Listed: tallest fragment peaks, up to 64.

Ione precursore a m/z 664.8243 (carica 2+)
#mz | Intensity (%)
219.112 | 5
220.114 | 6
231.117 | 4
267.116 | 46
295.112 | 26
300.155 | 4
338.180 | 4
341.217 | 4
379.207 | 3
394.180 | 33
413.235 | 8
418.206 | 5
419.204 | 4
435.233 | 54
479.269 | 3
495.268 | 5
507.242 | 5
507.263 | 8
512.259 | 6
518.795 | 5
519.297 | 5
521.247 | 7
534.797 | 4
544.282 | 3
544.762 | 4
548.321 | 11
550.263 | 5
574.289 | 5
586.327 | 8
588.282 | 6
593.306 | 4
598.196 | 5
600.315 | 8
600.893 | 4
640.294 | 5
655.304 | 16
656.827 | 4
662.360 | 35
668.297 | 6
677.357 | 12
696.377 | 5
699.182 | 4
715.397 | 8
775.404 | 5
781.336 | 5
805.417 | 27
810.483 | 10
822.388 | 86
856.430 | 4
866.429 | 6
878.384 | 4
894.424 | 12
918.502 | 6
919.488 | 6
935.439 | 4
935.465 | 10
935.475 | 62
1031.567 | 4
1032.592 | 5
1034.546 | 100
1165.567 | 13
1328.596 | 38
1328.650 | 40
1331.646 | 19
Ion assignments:
  1034.546 y8
  822.388 y6
  935.475 y7
  435.233 y3
  267.116 a2
  1328.650 prec
  662.360 y5
  394.180 b3
  295.112 b2
  1165.567 y9
  894.424 b7
  548.321 y4
  507.263 b4
  866.429 a7
  781.336 b6
  418.206 y3-NH3
  338.180 y2
  231.117 int(MV)
  479.269 a4
Possible peptides:
#1 YMVLC[Carbamidomethyl]NLPYR | 99%
PTMs: carbamidomethylation on C5
Calculated monoisotopic mass: 1327.6417 Da
Mass error: -5.8 ppm
Cleavages seen: 8 of 9
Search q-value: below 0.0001
Precursor neutral mass: 1327.634 Da

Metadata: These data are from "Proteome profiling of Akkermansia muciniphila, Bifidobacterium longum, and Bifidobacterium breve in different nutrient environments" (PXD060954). Sample species: Akkermansia muciniphila ATCC BAA-835. Sample details: strain: ATCC BAA-835; treatment: monoculture; medium: BHI base medium; material: cell pellet; time: 24 h. Protein cleavage by trypsin. Source instrument: timsTOF Pro.